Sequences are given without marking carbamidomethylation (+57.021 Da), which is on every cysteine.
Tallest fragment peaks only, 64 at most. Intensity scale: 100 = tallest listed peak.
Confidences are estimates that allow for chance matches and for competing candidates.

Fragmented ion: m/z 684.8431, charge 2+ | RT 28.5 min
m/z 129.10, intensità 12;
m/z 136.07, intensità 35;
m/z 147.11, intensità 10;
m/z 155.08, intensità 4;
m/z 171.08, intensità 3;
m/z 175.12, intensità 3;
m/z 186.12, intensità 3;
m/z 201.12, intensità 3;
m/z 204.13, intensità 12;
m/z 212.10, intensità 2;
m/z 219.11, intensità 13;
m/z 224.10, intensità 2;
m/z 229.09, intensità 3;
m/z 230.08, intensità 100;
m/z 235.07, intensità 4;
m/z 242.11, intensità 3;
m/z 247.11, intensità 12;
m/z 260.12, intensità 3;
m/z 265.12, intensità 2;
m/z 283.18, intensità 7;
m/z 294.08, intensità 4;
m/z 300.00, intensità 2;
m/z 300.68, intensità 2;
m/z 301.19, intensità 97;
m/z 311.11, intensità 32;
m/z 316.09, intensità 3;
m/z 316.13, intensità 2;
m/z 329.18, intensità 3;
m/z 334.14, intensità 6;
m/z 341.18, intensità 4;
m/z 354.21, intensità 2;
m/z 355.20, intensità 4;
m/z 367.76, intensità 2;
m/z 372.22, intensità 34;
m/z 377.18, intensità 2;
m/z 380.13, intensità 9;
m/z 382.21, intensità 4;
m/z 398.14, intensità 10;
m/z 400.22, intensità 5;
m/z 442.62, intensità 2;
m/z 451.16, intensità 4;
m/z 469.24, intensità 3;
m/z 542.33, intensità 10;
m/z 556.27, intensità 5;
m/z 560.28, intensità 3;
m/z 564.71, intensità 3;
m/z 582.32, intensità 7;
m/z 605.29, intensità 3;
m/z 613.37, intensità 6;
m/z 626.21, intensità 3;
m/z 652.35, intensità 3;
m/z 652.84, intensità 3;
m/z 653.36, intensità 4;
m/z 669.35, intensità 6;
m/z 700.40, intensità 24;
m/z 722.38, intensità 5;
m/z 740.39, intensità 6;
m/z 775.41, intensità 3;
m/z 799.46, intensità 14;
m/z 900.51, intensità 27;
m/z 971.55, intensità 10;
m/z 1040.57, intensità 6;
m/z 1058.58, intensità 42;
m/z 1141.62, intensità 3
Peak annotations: y1 (147.11), y2 (204.13), y3 (301.19), y4 (372.22), y6 (542.33), y7 (613.37), y8 (700.40), y9 (799.46), y10 (900.51), y11 (971.55), y12 (1058.58), b2 (311.11), b3 (398.14), y1-18 (129.10), y2-18 (186.12), y3-18 (283.18), y4-18 (354.21), y4-17 (355.20), y12-18 (1040.57), y13-64 (1141.62), b2-64 (247.11), b3-64 (334.14), b3-18 (380.13), b4-18 (451.16), b6-64 (605.29), p-64^2 (652.84), internal-PG (155.08), internal-TV (201.12), internal-M[Oxidation]S (235.07), internal-SAT-18 (242.11), internal-SAT (260.12), internal-SAGL (329.18), Imm-Y (136.07)
First choice: YM[Oxidation]SATVSAGLAPGK
Chance of being right: 99%
Theoretical neutral mass: 1367.6755 Da
Precursor mass error: -2.8 ppm
Explained intensity: 68%
Cleavages seen: 11 of 13
From protein: Acriflavin resistance protein (Fjoh_2940, A5FFQ9)
Taxon: Flavobacterium johnsoniae

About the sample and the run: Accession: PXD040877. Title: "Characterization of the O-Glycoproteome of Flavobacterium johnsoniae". Derived from Flavobacterium johnsoniae UW101. Recorded for this sample: strain: UW101; extract: SDS-PAGE gel bands, trypsin digest. Digestion of the proteins employed trypsin. Data acquired on Orbitrap Fusion Lumos.